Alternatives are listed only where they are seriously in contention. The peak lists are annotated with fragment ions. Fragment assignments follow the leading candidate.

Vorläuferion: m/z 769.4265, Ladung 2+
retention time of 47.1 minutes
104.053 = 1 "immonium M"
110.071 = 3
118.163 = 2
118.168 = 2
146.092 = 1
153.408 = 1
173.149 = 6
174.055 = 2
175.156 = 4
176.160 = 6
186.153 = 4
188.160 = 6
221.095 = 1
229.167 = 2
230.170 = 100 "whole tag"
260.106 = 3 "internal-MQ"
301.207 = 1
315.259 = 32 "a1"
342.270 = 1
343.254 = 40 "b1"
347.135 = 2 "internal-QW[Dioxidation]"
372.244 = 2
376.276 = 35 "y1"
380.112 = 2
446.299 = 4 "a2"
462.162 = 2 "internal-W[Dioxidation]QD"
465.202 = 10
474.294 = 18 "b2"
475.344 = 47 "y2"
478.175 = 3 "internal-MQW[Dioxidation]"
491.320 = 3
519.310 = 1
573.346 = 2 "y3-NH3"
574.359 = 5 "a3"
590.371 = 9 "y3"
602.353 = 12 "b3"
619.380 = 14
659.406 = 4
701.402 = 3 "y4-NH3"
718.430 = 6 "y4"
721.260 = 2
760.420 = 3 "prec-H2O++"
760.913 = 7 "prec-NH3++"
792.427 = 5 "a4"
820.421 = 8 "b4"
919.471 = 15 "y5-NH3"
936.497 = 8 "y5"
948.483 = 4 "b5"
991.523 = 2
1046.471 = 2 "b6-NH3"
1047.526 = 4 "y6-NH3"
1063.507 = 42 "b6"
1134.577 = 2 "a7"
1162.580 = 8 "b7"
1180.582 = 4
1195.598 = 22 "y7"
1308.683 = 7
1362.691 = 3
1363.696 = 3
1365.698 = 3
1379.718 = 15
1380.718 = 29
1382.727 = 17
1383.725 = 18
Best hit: [TMT6plex]-IMQW[Dioxidation]QDVK[TMT6plex] (confidence 90%)
Matched intensity: 71%
Bonds covered: 7 of 7
Residues whose order the peaks leave open: none

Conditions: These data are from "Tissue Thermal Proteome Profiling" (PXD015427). This sample is of Rattus norvegicus origin. Protease used: trypsin. The spectra come from Q Exactive, and fragmentation was by HCD.